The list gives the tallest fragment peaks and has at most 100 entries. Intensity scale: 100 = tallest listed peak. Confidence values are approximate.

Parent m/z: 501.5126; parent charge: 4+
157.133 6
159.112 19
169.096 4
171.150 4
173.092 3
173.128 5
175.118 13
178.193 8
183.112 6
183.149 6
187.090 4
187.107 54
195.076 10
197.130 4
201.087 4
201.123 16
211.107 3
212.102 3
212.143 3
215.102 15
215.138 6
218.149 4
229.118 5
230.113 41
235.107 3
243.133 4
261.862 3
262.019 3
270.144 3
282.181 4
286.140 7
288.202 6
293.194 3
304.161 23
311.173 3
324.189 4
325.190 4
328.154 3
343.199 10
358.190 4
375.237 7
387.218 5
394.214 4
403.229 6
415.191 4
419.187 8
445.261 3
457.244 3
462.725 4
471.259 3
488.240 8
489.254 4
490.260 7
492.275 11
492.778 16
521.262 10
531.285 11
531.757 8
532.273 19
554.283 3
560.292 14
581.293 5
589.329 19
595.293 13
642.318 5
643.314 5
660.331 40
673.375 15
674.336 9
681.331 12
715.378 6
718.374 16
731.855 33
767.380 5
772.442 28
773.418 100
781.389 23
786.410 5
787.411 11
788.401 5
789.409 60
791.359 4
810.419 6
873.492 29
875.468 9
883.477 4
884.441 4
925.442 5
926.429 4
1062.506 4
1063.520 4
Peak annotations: y1 at 175.12, y5 at 595.29, y7 at 810.42, y8 at 925.44, y9 at 1062.51, y9^2 at 531.76, y10^2 at 581.29, y12^2 at 681.33, y13^2 at 731.86, y13^3 at 488.24, y14^2 at 781.39, y14^3 at 521.26, y15^3 at 554.28, b4 at 343.20, b4-H2O at 325.19
Candidate: AAISVVTAEVHDSKPHEGR
Estimated confidence: 0.98
Monoisotopic mass: 2002.0232 Da
Precursor error: -1.0 ppm
Explained intensity: 16%
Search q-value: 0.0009
From protein: Tyrosine-protein kinase Mer (MERTK, Q12866)
Protein positions: 910-928
Taxon: Homo sapiens
Order not shown by the fragments: A1-S4, A8-E9, S13-K14, P15-G18

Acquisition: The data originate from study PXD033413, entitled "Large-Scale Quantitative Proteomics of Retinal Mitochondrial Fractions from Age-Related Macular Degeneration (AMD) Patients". Sampled organism(s): Homo sapiens. Protein digestion was performed with trypsin. Tandem mass spectra were obtained on Orbitrap Fusion Lumos.